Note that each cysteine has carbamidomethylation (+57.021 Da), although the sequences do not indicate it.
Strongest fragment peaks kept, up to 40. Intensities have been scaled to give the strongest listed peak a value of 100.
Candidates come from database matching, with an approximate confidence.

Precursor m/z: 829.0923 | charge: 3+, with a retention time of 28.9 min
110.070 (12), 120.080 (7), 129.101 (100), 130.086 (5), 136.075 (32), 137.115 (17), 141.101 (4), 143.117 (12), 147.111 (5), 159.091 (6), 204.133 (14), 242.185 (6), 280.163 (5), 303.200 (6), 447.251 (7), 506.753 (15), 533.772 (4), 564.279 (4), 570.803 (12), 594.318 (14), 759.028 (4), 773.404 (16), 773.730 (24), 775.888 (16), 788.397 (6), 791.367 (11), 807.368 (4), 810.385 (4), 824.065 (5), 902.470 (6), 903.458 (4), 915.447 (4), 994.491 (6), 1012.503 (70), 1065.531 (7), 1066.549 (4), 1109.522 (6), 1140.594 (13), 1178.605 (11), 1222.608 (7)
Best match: [Acetyl]-M[Oxidation]EKGEHSIVYLKPSYAFGSVGK (probable, 90%)
Modified residues: acetylation on the N-terminus and oxidation on M1
Molecular formula: C113H173N27O34S
Theoretical neutral mass: 2484.2359 Da
Precursor error: +7.7 ppm
Matched intensity: 63%
Backbone bonds with an ion: 8 of 21
Ion assignments:
147.111  y1
204.133  y2
303.200  y3
447.251  y5
594.318  y6
915.447  y9
1012.503  y10
506.753  y10²⁺
1140.594  y11
570.803  y11²⁺
129.101  y1-H2O
130.086  y1-NH3
994.491  y10-H2O
242.185  int. LK
110.070  imm(H)
120.080  imm(F)
136.075  imm(Y)

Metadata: Material from Homo sapiens was analysed. Sample conditions: material: primary proximal tubular epithelial cells; method: SILAC spike-in (heavy reference), Q Exactive. Ion dissociation was performed by HCD.